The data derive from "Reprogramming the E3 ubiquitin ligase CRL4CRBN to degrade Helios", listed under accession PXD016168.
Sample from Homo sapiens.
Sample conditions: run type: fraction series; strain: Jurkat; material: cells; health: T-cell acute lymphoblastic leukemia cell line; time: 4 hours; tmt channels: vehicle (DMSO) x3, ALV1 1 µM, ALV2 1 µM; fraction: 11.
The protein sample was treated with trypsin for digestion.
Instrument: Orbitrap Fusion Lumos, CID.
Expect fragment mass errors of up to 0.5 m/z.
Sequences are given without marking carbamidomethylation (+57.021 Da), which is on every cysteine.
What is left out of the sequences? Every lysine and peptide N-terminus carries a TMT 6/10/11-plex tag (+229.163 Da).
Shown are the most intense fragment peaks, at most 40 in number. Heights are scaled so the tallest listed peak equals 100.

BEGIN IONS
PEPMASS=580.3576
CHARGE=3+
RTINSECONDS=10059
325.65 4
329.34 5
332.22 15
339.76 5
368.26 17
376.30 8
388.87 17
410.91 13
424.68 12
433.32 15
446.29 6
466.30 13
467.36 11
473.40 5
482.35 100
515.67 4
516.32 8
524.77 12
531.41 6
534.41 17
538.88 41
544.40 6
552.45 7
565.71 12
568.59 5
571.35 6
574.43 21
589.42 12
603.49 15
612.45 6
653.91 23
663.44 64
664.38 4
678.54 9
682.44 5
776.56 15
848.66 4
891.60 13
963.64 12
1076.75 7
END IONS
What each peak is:
y1	376.30
y2	433.32
y3	516.32
y4	663.44
y4^2	332.22
y5	776.56
y5^2	388.87
y6	891.60
y6^2	446.29
y8^2	531.41
b1	329.34
b2	466.30
b4	678.54
b4^2	339.76
b5^2	368.26
b6	848.66
b6^2	424.68
b7	963.64
b7^2	482.35
b8	1076.75
b8^2	538.88
b9^2	612.45
b10^2	653.91
b11^2	682.44
b7-H2O^2	473.40
b9-H2O^2	603.49
prec-H2O^3	574.43
y4+i	664.38
Possible sequences:
  VHLVGIDIFT[-18.0106]GK (leaning)